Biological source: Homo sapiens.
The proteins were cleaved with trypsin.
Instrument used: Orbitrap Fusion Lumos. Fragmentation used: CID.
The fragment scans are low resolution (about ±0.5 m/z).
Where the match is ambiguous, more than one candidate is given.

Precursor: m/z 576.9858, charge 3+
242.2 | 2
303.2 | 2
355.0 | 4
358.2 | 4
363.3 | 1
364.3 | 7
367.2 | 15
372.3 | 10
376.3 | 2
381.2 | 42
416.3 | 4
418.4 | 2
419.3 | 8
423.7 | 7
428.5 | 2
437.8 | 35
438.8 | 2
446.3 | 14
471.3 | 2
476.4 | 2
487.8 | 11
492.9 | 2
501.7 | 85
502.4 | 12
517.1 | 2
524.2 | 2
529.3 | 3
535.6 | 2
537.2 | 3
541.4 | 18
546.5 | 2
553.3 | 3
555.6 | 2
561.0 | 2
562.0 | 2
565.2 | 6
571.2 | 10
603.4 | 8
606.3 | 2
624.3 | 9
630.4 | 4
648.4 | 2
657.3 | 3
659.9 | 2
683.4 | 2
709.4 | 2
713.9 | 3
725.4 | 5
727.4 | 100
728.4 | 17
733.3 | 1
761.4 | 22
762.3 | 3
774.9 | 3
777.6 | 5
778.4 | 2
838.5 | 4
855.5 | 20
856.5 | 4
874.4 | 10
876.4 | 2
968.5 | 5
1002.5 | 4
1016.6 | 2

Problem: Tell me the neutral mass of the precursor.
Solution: The expression (m/z − 1.00728) × 3 evaluates to 1727.936 Da.

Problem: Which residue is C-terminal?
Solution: Arginine (R).

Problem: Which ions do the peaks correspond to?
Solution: y6 at 727.4; b6(2+) at 501.7; b4(2+) at 381.2; b5(2+) at 437.8; b4 at 761.4; y7 at 855.5; b7-H2O(2+) at 541.4; y6 13C at 728.4; p-H2O(3+) at 571.2; b4-H2O(2+) at 372.3; b5 at 874.4; b3 at 624.3; y6(2+) at 364.3; y8 at 968.5; y7-NH3 at 838.5; y5 at 630.4; b6 at 1002.5; y3 at 416.3; b4 13C at 762.3; y9(2+) at 553.3; b10(2+) at 713.9; y4 at 529.3; b9(2+) at 657.3; b2 at 537.2; y6-H2O at 709.4; y2 at 303.2

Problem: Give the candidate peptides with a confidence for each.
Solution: [+229.1629]-C[+57.0215]FSHLQPTLLQR
Confidence in the match: confident
Lower-ranked matches: none found

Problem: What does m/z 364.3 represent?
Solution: The ion observed at m/z 364.3 is y6(2+). It represents the last 6 residues (PTLLQR), charge 2+.

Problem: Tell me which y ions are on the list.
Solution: y2, y3, y4, y5, y6, y7, y8 and y9.

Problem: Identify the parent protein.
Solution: PHD finger protein 13 (PHF13, Q86YI8), residues 89 to 100.